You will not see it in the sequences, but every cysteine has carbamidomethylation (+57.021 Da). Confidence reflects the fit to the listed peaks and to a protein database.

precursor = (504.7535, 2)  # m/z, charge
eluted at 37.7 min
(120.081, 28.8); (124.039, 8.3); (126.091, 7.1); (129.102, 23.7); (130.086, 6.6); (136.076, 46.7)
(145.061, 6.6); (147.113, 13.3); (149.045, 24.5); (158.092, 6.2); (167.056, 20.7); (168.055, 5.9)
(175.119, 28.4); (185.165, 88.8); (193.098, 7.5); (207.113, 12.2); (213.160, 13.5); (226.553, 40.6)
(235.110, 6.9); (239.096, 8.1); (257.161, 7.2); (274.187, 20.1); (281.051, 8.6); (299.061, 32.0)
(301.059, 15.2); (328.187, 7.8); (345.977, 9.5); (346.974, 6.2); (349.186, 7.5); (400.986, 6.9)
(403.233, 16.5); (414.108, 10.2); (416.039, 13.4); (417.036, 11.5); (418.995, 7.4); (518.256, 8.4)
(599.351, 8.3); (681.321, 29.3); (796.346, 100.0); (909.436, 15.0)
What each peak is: 175.119: y1, 274.187: y2, 403.233: y3, 518.256: y4, 681.321: y5, 796.346: y6, 909.436: y7, 213.160: b2, 328.187: b3, 158.092: y1-NH3, 257.161: y2-NH3, 185.165: a2, 136.076: Imm-Y
Match: VIDYDEVR
P(correct): 99%
Close rivals: none close
Modified residues: none
Chemical formula: C44H69N11O16
Calculated monoisotopic mass: 1007.4924 Da
Mass error: +0.1 ppm
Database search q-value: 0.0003
Protein: Serine hydroxymethyltransferase (glyA, A0ABX5QPU7)
Protein positions: 150-157
Species: Fervidobacterium changbaicum
Residues whose order the peaks leave open: none

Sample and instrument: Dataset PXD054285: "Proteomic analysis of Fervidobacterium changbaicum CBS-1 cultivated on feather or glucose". This one is from Fervidobacterium changbaicum. Sample conditions: strain: CBS-1; genome: CP026721. Proteins were proteolysed with trypsin. Acquisition was done on Orbitrap Exploris 480.